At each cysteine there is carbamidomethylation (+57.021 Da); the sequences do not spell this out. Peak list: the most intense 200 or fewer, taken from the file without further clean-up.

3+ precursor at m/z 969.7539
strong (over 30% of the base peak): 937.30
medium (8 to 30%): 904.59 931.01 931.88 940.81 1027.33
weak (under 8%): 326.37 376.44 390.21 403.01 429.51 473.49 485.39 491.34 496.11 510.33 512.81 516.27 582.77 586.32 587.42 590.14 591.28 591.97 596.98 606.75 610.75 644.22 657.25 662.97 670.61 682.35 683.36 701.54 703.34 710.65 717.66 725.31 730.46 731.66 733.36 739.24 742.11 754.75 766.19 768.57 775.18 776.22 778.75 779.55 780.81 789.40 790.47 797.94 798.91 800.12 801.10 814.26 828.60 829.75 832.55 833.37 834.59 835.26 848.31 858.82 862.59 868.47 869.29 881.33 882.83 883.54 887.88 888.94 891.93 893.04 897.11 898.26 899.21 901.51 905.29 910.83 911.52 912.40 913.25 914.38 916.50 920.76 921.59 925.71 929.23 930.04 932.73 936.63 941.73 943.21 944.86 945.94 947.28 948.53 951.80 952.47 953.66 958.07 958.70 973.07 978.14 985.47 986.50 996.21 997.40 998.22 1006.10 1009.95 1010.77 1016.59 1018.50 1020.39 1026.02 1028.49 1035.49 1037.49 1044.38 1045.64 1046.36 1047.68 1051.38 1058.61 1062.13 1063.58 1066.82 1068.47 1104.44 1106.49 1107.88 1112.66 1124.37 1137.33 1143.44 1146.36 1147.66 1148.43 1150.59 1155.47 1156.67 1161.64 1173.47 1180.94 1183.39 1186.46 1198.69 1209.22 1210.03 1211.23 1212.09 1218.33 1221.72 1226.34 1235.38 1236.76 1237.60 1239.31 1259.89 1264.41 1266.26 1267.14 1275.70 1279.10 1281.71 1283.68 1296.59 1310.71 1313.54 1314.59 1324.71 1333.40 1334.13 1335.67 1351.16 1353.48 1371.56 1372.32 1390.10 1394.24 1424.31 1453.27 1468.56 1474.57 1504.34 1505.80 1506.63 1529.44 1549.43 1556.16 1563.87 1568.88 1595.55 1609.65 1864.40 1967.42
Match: NKFGS(+79.97)ADNIPNLKDS(+79.97)LEEGQVDDGGK
Posterior probability: 99%
Modified residues: phosphorylation on S5 and phosphorylation on S15; Chemical formula: C115H185N33O51P2; Share of listed intensity explained: 42%; Bonds covered: 6 of 25; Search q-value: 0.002; Species: Mus musculus; Precursor neutral mass: 2906.240 Da; Stretches of unproven order: N1-N8, P10-L12, K13-D14, S15-E17, G19-K26
Assignments:
- y8, 775.18
- y8 13C, 776.22
- y14++, 778.75
- b16-H3PO4++, 888.94
- y17-H3PO4++, 891.93
- y25-H3PO4+++, 899.21
- y9, 904.59
- precursor-H3PO4+++, 937.30
- y17++, 940.81
- b17-H3PO4++, 953.66
- y18++, 997.40
- b9, 1027.33
- b9 13C, 1028.49
- b18++, 1066.82
- y12, 1313.54
- y12 13C, 1314.59

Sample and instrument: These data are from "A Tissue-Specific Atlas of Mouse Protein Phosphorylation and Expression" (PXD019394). Sample species: Mus musculus. Conditions of this sample: run type: fraction series; material: testis; extract: phosphopeptides, SCX-IMAC enrichment; fraction: 9. enzyme=trypsin. The instrument in this experiment was LTQ Orbitrap; ions were fragmented by CID. MS2 resolution: low (0.5 m/z tolerance).